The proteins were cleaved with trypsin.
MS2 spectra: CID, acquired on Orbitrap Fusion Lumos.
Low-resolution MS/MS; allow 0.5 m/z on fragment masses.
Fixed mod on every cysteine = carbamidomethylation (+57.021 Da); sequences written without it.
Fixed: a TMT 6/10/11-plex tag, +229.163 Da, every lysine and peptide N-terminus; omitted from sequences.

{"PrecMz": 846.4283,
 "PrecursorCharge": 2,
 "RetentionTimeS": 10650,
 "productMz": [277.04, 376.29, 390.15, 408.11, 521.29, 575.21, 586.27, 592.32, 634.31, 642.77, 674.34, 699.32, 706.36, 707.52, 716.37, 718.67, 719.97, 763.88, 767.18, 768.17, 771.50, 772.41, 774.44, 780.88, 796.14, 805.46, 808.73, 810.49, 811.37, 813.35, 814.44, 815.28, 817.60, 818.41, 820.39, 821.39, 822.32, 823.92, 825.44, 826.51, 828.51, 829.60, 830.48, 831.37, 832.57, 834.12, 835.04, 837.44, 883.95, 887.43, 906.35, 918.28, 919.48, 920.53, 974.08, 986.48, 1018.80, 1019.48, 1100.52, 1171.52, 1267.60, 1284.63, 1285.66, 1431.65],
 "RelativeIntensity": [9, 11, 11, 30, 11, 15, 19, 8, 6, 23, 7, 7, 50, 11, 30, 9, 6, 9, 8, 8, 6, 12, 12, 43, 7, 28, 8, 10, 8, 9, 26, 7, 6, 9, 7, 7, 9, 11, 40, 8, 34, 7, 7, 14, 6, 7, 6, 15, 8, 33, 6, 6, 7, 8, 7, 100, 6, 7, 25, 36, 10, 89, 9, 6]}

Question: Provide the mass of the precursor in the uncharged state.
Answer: From (m/z − 1.00728) × 2 we get 1690.842 Da.

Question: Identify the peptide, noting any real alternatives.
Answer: NNSNDIVNAIM(+15.99)EL (prob. 99%)

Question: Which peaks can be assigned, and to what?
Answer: y3 +M(+15.99)EL (408.11); y4 +I (521.29); y5 +A (592.32); y6 +N (706.36); y7 +V (805.46); b5 (774.44); b6 +I (887.43); b7 +V (986.48); b8 +N (1100.52); b9 +A (1171.52); b10 +I (1284.63); b11 +M(+15.99) (1431.65); y3-H2O (390.15); y5-NH3 (575.21); b10-NH3 (1267.60); parent-H2O^2 (837.44); y6 iso1 (707.52); b10 iso1 (1285.66)